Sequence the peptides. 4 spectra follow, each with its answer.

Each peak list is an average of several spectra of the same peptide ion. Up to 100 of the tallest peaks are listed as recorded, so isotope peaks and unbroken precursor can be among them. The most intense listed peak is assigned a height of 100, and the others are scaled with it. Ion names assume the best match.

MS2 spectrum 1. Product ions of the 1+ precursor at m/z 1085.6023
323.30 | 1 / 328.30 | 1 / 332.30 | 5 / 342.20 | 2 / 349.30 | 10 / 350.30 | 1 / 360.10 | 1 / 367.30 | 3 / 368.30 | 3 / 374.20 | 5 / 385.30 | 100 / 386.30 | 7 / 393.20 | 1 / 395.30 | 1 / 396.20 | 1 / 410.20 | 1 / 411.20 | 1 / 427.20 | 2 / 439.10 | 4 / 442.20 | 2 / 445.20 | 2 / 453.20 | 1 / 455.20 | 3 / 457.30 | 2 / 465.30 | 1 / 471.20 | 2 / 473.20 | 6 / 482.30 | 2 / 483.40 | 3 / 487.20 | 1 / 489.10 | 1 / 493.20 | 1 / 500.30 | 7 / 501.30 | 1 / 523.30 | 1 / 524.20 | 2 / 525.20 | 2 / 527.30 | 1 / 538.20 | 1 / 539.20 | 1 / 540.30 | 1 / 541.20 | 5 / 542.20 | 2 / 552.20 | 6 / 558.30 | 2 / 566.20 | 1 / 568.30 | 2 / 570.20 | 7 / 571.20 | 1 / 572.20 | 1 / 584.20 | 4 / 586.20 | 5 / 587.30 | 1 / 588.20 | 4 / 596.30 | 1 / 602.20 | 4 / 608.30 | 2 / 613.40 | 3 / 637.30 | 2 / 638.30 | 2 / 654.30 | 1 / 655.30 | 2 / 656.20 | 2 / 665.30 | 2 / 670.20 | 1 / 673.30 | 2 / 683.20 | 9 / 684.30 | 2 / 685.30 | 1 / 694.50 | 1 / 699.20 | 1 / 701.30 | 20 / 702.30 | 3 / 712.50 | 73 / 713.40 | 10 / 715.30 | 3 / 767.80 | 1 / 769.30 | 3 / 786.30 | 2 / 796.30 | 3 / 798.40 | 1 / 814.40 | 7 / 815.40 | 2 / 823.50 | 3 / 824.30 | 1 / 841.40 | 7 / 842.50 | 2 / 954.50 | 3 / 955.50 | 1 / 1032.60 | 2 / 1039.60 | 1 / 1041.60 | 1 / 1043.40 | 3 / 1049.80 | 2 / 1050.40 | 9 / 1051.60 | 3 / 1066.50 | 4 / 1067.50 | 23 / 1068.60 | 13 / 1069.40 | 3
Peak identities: y(3) (385.30), y(3) iso1 (386.30), b(6)-H2O (683.20), b(6)-H2O iso1 (684.30), b(6) (701.30), b(6) iso1 (702.30), y(6) (712.50), y(6) iso1 (713.40), precursor-H2O (1067.50)
First choice: MLEVLDIPR 99%

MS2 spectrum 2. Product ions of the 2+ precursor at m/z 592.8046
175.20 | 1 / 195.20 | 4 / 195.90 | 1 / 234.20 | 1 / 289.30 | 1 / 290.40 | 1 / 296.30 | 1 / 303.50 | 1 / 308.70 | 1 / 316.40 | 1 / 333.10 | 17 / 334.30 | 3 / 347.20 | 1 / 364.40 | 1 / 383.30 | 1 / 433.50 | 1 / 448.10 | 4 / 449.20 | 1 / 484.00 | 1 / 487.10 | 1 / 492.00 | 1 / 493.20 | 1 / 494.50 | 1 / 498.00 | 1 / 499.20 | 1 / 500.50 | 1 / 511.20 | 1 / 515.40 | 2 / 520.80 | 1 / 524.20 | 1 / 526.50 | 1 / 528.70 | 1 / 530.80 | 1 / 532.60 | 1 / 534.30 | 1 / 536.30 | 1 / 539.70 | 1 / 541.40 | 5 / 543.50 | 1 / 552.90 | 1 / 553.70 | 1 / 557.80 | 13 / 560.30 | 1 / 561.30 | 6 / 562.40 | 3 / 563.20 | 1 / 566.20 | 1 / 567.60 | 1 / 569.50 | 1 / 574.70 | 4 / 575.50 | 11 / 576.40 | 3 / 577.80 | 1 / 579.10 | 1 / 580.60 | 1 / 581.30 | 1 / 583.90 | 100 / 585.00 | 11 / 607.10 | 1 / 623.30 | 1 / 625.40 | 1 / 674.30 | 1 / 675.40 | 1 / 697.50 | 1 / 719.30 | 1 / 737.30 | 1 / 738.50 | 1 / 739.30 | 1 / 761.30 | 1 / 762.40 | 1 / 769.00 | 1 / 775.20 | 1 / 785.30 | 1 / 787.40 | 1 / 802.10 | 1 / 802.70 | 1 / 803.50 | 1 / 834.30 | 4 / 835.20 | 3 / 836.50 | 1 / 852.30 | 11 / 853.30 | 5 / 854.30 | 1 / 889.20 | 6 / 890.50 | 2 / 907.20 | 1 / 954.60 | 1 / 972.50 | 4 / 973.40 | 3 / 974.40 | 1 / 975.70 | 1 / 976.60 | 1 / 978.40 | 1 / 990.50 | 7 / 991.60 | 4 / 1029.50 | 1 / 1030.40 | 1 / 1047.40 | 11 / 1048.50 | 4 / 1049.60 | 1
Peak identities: b(2) (195.20), y(3) (333.10), y(4) (448.10), y(4) iso1 (449.20), y(5) (561.30), y(5) iso1 (562.40), precursor-H2O++ (583.90), b(8)-H2O (834.30), b(8) (852.30), b(8) iso1 (853.30), y(8) (889.20), y(9)-H2O (972.50), y(9) (990.50), y(9) iso1 (991.60), y(10) (1047.40), y(10) iso1 (1048.50)
First choice: HGTSQLLDTGR 99%

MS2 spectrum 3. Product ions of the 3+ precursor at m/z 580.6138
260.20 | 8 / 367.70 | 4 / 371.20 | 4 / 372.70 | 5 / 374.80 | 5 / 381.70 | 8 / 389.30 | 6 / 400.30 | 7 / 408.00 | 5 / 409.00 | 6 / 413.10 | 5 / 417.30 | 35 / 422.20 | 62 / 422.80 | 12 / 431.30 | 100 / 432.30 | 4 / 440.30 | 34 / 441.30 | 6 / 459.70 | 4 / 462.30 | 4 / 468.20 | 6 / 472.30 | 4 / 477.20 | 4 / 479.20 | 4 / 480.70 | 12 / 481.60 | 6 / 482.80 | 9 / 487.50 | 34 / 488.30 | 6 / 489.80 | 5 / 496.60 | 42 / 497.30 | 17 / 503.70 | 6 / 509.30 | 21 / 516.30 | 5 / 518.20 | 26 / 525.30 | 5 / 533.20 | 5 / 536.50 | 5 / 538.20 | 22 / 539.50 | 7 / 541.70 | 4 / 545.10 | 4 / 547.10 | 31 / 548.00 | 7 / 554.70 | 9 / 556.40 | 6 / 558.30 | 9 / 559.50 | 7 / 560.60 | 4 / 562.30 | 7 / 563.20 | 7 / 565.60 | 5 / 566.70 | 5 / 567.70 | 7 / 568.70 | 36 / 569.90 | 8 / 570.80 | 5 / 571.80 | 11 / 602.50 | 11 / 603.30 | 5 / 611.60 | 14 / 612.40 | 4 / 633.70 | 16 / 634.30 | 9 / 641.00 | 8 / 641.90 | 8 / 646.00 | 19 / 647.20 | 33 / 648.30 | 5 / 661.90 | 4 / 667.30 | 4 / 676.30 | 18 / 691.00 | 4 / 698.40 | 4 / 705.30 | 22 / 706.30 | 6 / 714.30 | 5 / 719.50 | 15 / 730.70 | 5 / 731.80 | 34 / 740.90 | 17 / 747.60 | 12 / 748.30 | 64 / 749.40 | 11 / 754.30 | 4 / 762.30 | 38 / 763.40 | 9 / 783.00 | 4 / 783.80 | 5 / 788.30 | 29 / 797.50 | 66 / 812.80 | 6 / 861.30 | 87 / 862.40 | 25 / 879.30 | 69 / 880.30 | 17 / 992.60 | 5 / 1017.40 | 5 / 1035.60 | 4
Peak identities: y(2) (260.20), y(3)-H2O (371.20), b(8)++ (381.70), b(9)-H2O++ (422.20), b(9)++ (431.30), y(7)++ (440.30), y(8)-H2O++ (480.70), y(8)++ (489.80), b(10)++ (496.60), y(9)-H2O++ (509.30), y(4) (518.20), b(11)-H2O++ (538.20), b(11)++ (547.10), b(6) (558.30), y(5) (647.20), y(5) iso1 (648.30), b(13)++ (676.30), b(7) (705.30), b(7) iso1 (706.30), y(13)-H2O++ (719.50), b(14)-H2O++ (731.80), b(14)++ (740.90), y(6) (748.30), y(6) iso1 (749.40), b(8) (762.30), b(8) iso1 (763.40), b(15)-H2O++ (788.30), b(15)++ (797.50), b(9) (861.30), b(9) iso1 (862.40), y(7) (879.30), y(7) iso1 (880.30)
First choice: GRADTGFGVMTEEELK 99%

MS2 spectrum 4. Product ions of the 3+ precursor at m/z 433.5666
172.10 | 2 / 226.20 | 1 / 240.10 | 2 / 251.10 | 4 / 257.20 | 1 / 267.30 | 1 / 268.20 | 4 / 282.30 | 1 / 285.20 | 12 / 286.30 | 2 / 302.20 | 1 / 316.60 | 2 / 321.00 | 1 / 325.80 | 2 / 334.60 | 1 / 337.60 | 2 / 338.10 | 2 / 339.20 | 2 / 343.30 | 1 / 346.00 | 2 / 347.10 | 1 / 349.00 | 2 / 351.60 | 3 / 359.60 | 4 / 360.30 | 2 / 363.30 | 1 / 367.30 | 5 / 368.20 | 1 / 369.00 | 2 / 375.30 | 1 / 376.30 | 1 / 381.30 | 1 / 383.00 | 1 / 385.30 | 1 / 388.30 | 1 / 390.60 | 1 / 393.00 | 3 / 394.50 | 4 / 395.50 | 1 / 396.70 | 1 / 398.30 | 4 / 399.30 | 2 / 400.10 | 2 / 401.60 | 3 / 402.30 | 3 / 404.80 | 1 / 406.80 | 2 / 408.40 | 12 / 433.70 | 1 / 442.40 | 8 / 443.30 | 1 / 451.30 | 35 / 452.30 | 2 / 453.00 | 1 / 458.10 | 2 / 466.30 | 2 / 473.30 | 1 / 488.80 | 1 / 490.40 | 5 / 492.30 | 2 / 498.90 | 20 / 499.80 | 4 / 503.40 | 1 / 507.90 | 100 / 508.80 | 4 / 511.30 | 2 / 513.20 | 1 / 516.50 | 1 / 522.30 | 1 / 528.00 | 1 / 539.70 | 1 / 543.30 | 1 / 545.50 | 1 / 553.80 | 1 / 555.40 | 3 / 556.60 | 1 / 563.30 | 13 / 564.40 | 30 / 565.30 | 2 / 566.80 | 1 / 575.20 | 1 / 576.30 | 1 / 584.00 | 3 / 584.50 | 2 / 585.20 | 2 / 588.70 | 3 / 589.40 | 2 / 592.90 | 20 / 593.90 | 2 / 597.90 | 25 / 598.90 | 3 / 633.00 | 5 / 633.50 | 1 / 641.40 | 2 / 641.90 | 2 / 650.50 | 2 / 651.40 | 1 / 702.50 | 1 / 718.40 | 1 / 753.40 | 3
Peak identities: b(3)-NH3 (268.20), b(3) (285.20), y(3) (367.30), y(3) iso1 (368.20), y(7)++ (394.50), b(4) (398.30), b(8)-H2O++ (408.40), y(8)-H2O++ (442.40), y(8)++ (451.30), y(4) (466.30), y(9)-H2O++ (498.90), y(9)++ (507.90), y(5) (563.30), y(10)++ (564.40), y(11)++ (592.90), y(6) (650.50), y(6) iso1 (651.40)
First choice: NGLINHSPVYGK 99%

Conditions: Sample source (organism): Escherichia coli. Method used for fragmentation: CID. Fragment tolerance: 0.5 m/z.